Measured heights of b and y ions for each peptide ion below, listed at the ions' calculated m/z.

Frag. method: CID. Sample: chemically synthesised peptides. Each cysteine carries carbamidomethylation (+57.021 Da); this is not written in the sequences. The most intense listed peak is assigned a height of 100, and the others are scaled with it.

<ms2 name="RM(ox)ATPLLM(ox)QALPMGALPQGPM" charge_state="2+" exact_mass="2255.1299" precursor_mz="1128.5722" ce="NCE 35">
<mz_array>375.181 432.191 476.229 529.244 642.328 686.365 713.365 770.387 799.449 864.454 901.427 946.485 998.480 1005.520 1054.047 1074.543 1111.564 1145.581 1182.601 1258.665 1310.660 1457.695 1486.758 1543.779 1570.779 1614.816 1727.901 1780.916</mz_array>
<intensity_array>2 2 3 61 11 5 2 3 5 20 2 6 100 23 6 7 12 6 4 74 3 2 6 3 3 8 58 4</intensity_array>
<label>"b3" "y4" "b4" "y5" "y6" "b6" "y7" "y8" "b7" "b16^2" "y9" "b8" "y10" "b19^2" "b20^2" "b9" "y11" "b10" "y12" "b11" "y13" "y14" "b13" "b14" "y15" "b15" "b16" "y17"</label>
</ms2>

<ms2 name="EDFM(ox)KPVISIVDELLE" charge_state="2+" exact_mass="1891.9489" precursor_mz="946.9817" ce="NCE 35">
<mz_array>374.229 392.145 503.271 539.181 588.802 618.298 638.336 667.276 677.895 695.850 717.367 751.413 760.371 764.328 816.913 824.947 830.451 863.397 873.455 882.460 917.483 976.481 1030.567 1063.513 1176.597 1226.688 1275.665 1354.783 1390.692 1501.818 1519.735 1632.819</mz_array>
<intensity_array>8 2 4 8 3 6 7 15 2 16 16 47 81 3 100 19 8 22 64 4 36 70 11 12 37 18 43 8 13 16 16 21</intensity_array>
<label>"y3" "b3" "y4" "b4" "b10^2" "y5" "b11^2" "b5" "y12^2" "b12^2" "y6" "y13^2" "b13^2" "b6" "b14^2" "y14^2" "y7" "b7" "b15^2" "y15^2" "y8" "b8" "y9" "b9" "b10" "y11" "b11" "y12" "b12" "y13" "b13" "b14"</label>
</ms2>

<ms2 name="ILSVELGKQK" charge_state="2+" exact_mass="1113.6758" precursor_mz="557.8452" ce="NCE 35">
<mz_array>227.175 275.171 314.207 351.711 401.245 403.266 413.276 444.761 460.288 484.792 501.303 542.318 573.372 655.403 702.414 712.424 801.483 840.519 888.515 968.578 1001.599</mz_array>
<intensity_array>19 3 8 2 5 2 2 73 18 3 61 12 23 4 31 2 17 3 100 4 5</intensity_array>
<label>"b2" "y2" "b3" "y6^2" "y7^2" "y3" "b4" "y8^2" "y4" "b9^2" "y9^2" "b5" "y5" "b6" "y6" "b7" "y7" "b8" "y8" "b9" "y9"</label>
</ms2>

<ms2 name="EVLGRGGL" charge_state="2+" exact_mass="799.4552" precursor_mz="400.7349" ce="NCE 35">
<mz_array>132.102 189.123 201.627 229.118 230.137 246.145 286.679 335.188 336.214 342.202 459.267 555.325 572.352 669.368</mz_array>
<intensity_array>5 3 10 8 2 9 75 3 1 4 100 1 30 2</intensity_array>
<label>"y1" "y2" "y4^2" "b2" "y5^2" "y3" "y6^2" "b7^2" "y7^2" "b3" "y5" "b5" "y6" "b7"</label>
</ms2>

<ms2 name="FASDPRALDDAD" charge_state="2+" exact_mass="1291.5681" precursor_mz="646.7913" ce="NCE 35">
<mz_array>205.082 219.113 306.145 373.185 388.183 421.172 435.136 436.709 487.241 494.223 518.225 537.739 544.754 548.220 573.257 580.273 619.257 674.326 745.363 775.358 858.447 872.411 973.474 987.438 1074.470 1088.501 1145.507 1159.538</mz_array>
<intensity_array>3 12 5 6 1 39 7 4 2 3 3 13 18 5 6 89 14 4 4 2 14 100 7 8 35 8 2 2</intensity_array>
<label>"y2" "b2" "b3" "b7^2" "y7^2" "b4" "y4" "y8^2" "b9^2" "y9^2" "b5" "y10^2" "b10^2" "y5" "y11^2" "b11^2" "y6" "b6" "b7" "y7" "b8" "y8" "b9" "y9" "y10" "b10" "y11" "b11"</label>
</ms2>

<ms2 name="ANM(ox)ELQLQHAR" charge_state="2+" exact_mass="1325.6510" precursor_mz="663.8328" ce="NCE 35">
<mz_array>246.156 333.123 383.215 462.165 497.775 511.274 571.293 575.249 624.358 628.314 703.308 752.416 816.392 865.500 944.451 994.543 1081.510 1152.547</mz_array>
<intensity_array>19 6 69 19 6 69 62 19 100 31 12 88 19 62 12 31 31 31</intensity_array>
<label>"y2" "b3" "y3" "b4" "y8^2" "y4" "y9^2" "b5" "y5" "y10^2" "b6" "y6" "b7" "y7" "b8" "y8" "b9" "b10"</label>
</ms2>

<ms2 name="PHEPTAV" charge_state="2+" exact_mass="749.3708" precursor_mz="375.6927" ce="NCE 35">
<mz_array>118.086 189.123 235.119 317.153 364.162 387.224 461.214 516.266 562.262 633.299</mz_array>
<intensity_array>18 18 11 21 13 12 2 5 26 100</intensity_array>
<label>"y1" "y2" "b2" "b6^2" "b3" "y4" "b4" "y5" "b5" "b6"</label>
</ms2>

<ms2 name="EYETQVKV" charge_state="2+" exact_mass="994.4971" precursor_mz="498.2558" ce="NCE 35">
<mz_array>246.181 293.113 345.250 352.203 422.156 433.735 439.716 473.308 574.356 651.262 703.398 750.330 878.425</mz_array>
<intensity_array>100 5 46 7 31 5 25 36 47 3 25 20 8</intensity_array>
<label>"y2" "b2" "y3" "y6^2" "b3" "y7^2" "b7^2" "y4" "y5" "b5" "y6" "b6" "b7"</label>
</ms2>

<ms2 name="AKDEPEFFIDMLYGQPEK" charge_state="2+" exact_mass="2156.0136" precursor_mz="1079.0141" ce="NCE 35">
<mz_array>373.208 444.209 501.267 539.266 541.262 558.288 662.300 670.304 718.842 721.352 744.366 800.374 808.887 817.373 828.884 834.436 857.413 892.914 921.935 941.440 964.441 965.476 979.448 1005.961 1043.495 1080.503 1192.552 1193.587 1323.593 1340.656 1436.677 1487.724 1599.740 1616.766 1656.761 1713.819 1784.820 1842.862 1881.873 1957.889</mz_array>
<intensity_array>19 6 1 2 5 15 1 13 5 26 2 5 2 17 5 19 4 4 8 6 19 56 13 17 26 1 45 32 10 44 15 30 17 7 6 100 44 10 1 15</intensity_array>
<label>"y3" "b4" "y4" "b9^2" "b5" "y5" "b11^2" "b6" "b12^2" "y6" "y12^2" "b13^2" "y13^2" "b7" "b14^2" "y7" "y14^2" "b15^2" "y15^2" "b16^2" "b8" "y8" "y16^2" "b17^2" "y17^2" "y9" "b10" "y10" "b11" "y11" "b12" "y12" "b13" "y13" "b14" "y14" "b15" "y15" "b16" "y16"</label>
</ms2>

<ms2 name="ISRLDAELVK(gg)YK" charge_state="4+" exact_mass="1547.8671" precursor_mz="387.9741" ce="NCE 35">
<mz_array>147.113 184.776 201.123 276.661 293.171 310.176 326.195 328.690 393.211 413.907 449.753 450.258 468.261 479.268 482.777 499.287 552.314 585.336 620.356 651.382 656.373 764.466 785.415 898.499</mz_array>
<intensity_array>2 1 2 5 3 28 7 1 12 24 24 15 2 100 3 4 43 2 1 6 1 1 18 2</intensity_array>
<label>"y1" "y3^3" "b2" "y3^2" "b5^2" "y2" "y4^2" "b6^2" "b7^2" "b10^3" "b8^2" "y10^3" "b11^3" "y11^3" "y7^2" "b9^2" "y3" "b5" "b10^2" "y4" "b6" "y5" "b7" "b8"</label>
</ms2>